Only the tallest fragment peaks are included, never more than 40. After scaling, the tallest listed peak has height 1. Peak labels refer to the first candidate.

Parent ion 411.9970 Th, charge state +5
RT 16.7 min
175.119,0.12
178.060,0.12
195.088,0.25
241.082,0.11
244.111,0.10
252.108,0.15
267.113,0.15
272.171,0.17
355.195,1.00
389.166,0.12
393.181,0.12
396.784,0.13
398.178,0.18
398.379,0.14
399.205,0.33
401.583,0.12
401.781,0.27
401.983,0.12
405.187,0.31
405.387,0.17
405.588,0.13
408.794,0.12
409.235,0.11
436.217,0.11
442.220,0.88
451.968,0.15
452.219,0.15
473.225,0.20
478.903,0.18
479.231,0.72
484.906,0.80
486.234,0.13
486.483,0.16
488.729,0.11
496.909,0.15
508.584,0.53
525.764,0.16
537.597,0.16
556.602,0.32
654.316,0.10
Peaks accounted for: 175.119 [y1] | 272.171 [y2] | 355.195 [y6^2] | 399.205 [y10^3] | 442.220 [y11^3] | 484.906 [y12^3] | 508.584 [y13^3] | 537.597 [y14^3] | 556.602 [y15^3] | 252.108 [b2] | 389.166 [b3] | 195.088 [b3^2] | 267.113 [b5^2] | 525.764 [y9-17^2] | 654.316 [y11-17^2]
Interpretation: NHHGSAQEQSRDGSRHPR (prob. 99%)
Modified residues: none
Bond coverage: 10 of 17
Protein match: Filaggrin (FLG, P20930)
Order not fixed by the main ion series: N1-H2, Q9-D12, G13-H16

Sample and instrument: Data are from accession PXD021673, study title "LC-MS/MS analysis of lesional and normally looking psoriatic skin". Derived from Homo sapiens. Sample details: material: healthy skin; clinical group: healthy volunteer. Peptides were produced with trypsin as the protease. Fragment spectra were generated by HCD and measured on Q Exactive.